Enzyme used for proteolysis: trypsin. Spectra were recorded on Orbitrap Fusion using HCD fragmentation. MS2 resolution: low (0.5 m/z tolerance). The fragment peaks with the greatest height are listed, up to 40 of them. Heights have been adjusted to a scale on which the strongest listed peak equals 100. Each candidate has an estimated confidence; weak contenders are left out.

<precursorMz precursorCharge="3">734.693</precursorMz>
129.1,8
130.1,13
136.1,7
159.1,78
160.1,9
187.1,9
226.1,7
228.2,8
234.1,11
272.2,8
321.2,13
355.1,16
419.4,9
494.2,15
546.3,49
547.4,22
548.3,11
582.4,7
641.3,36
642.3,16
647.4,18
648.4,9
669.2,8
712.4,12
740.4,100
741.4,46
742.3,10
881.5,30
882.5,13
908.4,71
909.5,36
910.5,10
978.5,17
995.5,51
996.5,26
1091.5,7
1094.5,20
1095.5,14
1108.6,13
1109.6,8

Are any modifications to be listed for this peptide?
Yes - acetylation on the N-terminus.

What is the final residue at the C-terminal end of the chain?
The residue is lysine (K).

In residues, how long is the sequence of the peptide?
The peptide is 19 residues long.

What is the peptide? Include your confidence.
1. [Acetyl]-AQHDFVPAWLNFSTPQSSK [0.99]

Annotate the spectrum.
740.4 is b6, 159.1 is imm. W, 908.4 is b8, 995.5 is y9, 546.3 is y5, 741.4 is b6 isotope, 909.5 is b8 isotope, 641.3 is b5, 881.5 is y8, 996.5 is y9 isotope, 547.4 is y5 isotope, 1094.5 is b9, 647.4 is y6, 978.5 is y9-NH3, 642.3 is b5 isotope, 494.2 is b4, 1095.5 is b9 isotope, 882.5 is y8 isotope, 130.1 is y1-NH3, 321.2 is y3, 1108.6 is y10, 712.4 is a6, 234.1 is y2, 648.4 is y6 isotope, 419.4 is b7++, 129.1 is y1-H2O, 1109.6 is y10 isotope, 1091.5 is y10-NH3

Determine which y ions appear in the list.
y2, y3, y5, y6, y8, y9 and y10.

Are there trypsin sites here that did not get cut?
It has none.

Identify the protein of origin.
Vasculin-like protein 1 (Gpbp1l1, Q6NZP2), residues 2 to 20.

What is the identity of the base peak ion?
The identity of the m/z 740.4 peak is b6: the first 6 residues (AQHDFV), charge 1+.